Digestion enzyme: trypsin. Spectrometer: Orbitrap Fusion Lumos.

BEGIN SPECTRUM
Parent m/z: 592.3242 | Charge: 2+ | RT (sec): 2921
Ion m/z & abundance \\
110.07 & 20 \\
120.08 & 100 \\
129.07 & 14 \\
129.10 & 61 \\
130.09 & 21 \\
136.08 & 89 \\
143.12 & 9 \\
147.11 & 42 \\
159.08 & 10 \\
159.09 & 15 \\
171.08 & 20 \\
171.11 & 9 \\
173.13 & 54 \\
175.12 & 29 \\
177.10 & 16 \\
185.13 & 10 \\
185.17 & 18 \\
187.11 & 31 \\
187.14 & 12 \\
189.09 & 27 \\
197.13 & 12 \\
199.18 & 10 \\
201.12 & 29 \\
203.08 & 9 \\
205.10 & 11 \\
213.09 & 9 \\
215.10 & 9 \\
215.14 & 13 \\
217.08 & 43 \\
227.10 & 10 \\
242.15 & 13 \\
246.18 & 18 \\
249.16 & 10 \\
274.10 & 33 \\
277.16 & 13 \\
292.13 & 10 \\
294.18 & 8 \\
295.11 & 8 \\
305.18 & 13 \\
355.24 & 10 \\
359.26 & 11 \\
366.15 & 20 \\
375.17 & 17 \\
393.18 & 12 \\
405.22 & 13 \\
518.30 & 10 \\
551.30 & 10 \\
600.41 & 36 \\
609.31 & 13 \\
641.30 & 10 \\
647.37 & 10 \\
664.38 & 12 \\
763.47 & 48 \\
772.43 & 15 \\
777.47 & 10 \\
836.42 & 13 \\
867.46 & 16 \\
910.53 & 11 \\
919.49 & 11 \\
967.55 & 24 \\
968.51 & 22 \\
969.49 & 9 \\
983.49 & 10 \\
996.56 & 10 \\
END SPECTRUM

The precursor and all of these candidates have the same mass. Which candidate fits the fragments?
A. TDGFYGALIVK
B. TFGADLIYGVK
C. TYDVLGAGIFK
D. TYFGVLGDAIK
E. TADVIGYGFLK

Answer: A
The counts of b and y ions that match are 8 for A, 2 for B, 2 for C, 1 for D and 1 for E.

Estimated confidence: firm, 99%
Peaks accounted for: y1 = 147.11, y2 = 246.18, y3 = 359.26, y6 = 600.41, y7 = 763.47, y8 = 910.53, b2 = 217.08, b3 = 274.10, y1-H2O = 129.10, y1-NH3 = 130.09, a2 = 189.09, int. GAL = 242.15, int. YGA = 292.13, int. GALI = 355.24, int. YGAL = 405.22, imm. F = 120.08, imm. Y = 136.08